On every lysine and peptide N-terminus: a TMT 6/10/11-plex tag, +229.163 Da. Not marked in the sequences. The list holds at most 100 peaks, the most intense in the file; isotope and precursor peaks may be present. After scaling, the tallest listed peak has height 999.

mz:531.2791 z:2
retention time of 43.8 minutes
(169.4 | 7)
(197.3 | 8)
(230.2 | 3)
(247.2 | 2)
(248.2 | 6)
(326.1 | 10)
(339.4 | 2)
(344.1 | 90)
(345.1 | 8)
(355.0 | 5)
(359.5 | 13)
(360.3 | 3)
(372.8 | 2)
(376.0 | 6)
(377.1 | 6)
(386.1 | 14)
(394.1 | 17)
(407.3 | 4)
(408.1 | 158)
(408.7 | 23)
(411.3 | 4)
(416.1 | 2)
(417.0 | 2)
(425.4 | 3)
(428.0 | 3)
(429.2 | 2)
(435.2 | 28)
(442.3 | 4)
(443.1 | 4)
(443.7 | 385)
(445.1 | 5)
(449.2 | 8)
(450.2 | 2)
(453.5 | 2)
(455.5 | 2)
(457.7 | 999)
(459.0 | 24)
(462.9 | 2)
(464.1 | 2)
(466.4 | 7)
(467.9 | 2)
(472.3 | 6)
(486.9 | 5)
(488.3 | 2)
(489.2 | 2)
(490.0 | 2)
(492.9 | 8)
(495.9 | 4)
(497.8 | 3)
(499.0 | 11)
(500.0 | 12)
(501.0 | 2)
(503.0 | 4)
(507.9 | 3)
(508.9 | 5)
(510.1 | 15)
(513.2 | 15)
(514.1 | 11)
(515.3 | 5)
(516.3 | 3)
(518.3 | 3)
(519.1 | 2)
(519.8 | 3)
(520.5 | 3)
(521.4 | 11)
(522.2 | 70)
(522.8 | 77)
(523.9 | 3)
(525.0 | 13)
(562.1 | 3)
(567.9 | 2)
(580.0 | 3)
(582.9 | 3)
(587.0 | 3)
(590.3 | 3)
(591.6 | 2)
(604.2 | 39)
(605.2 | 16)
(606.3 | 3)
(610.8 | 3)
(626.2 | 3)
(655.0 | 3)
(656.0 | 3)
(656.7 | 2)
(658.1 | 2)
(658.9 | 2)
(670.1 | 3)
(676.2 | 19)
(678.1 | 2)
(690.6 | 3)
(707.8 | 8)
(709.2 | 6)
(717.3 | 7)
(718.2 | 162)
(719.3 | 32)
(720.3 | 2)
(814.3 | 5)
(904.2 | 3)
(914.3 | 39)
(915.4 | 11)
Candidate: GVAM[+15.9949]NPVE
Certainty: secure, 99%
Formula: C42[13C]4H77N10[15N]O15S
Theoretical neutral mass: 1060.5426 Da
Mass error: +1.0 ppm
Bond coverage: 3 of 7
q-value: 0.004
Protein match: Large ribosomal subunit protein uL2 (RPL8, P62917)
Protein positions: 201-208
Taxon: Homo sapiens
Observed mass: 1060.544 Da
Explained peaks: 718.2 (b5), 344.1 (y3), 522.2 (p-H2O++), 914.3 (b7), 604.2 (b4), 719.3 (b5 iso1), 605.2 (b4 iso1), 915.4 (b7 iso1)

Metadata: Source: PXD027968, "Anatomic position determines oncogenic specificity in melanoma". This one is from Homo sapiens. The sample: strain: WM3918; material: melanoma cells; genotype: CRKL overexpression; extract: anti-V5 immunoprecipitation; multiplexed groups: V5-tagged CRKL bait (6 replicates) and untagged CRKL control (5 replicates). Digestion: trypsin. Instrument: Orbitrap Fusion Lumos; fragmentation: CID. Expect fragment mass errors of up to 0.5 m/z.